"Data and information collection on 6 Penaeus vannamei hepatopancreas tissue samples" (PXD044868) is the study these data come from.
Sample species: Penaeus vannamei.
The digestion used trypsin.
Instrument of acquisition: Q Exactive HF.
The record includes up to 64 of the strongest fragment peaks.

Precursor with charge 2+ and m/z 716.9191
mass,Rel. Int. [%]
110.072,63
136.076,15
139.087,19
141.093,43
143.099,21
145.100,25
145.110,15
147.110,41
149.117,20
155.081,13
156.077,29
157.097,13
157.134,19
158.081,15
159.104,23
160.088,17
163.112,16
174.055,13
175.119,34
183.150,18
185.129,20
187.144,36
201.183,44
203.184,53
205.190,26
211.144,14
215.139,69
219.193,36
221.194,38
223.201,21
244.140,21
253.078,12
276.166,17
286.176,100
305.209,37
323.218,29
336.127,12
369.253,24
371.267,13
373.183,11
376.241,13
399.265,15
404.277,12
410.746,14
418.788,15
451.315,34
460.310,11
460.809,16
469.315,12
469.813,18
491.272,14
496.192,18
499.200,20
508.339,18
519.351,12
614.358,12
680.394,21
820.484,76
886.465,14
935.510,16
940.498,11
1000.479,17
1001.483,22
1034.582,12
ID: TLAIVDPNTGK[iTRAQ8plex]
Estimated probability: 0.99
Alternative assignments: none in contention
Calculated mass: 1431.8240 Da
Bond coverage: 7 of 10
Protein match: Uncharacterized protein (C7M84_018647, A0A423U987)
Species: Penaeus vannamei
Peak annotations:
451.315: y1
508.339: y2
820.484: y5
410.746: y5 2+
935.510: y6
1034.582: y7
215.139: b2
286.176: b3
399.265: b4
187.144: a2
371.267: a4